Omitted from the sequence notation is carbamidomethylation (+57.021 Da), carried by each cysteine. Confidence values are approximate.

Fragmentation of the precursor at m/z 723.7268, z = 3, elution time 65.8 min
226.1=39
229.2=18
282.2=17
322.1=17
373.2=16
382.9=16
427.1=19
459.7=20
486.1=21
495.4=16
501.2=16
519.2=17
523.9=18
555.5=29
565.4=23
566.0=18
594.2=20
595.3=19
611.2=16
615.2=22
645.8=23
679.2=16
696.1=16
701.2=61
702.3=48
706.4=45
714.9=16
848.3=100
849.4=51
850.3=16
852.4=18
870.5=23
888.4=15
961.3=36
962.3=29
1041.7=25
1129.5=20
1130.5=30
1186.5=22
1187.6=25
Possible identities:
1. KIDVVLDSIGPALFSEYFR - 0.90
Chemical formula: C102H157N23O29; Theoretical neutral mass: 2168.1518 Da; Precursor error: +3.1 ppm; Matched intensity: 38%; Backbone bonds with an ion: 7 of 18; Protein: Uncharacterized zinc-type alcohol dehydrogenase-like protein YogA (yogA, O35017); Protein's organism: Bacillus subtilis; Observed mass: 2168.159 Da
Annotation:
226.1=39 ?
229.2=18 ?
282.2=17 ?
322.1=17 y2
373.2=16 ?
382.9=16 ?
427.1=19 ?
459.7=20 ?
486.1=21 ?
495.4=16 ?
501.2=16 ?
519.2=17 ?
523.9=18 ?
555.5=29 ?
565.4=23 y9^2
566.0=18 ?
594.2=20 y10^2
595.3=19 ?
611.2=16 ?
615.2=22 ?
645.8=23 ?
679.2=16 ?
696.1=16 ?
701.2=61 y5
702.3=48 ?
706.4=45 ?
714.9=16 ?
848.3=100 y6
849.4=51 y6 M+1
850.3=16 ?
852.4=18 b8-H2O
870.5=23 b8
888.4=15 ?
961.3=36 y7
962.3=29 ?
1041.7=25 ?
1129.5=20 y9
1130.5=30 ?
1186.5=22 y10
1187.6=25 ?

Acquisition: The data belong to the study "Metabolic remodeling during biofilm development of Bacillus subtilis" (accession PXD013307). The sample was obtained from Bacillus subtilis subsp. subtilis NCIB 3610 = ATCC 6051 = DSM 10. Conditions of this sample: strain: NCIB 3610; material: pellicle biofilm cells; time: 32 h. Enzyme used for proteolysis: trypsin. The technique used to fragment the peptides was HCD. The fragment scans are low resolution (about ±0.5 m/z).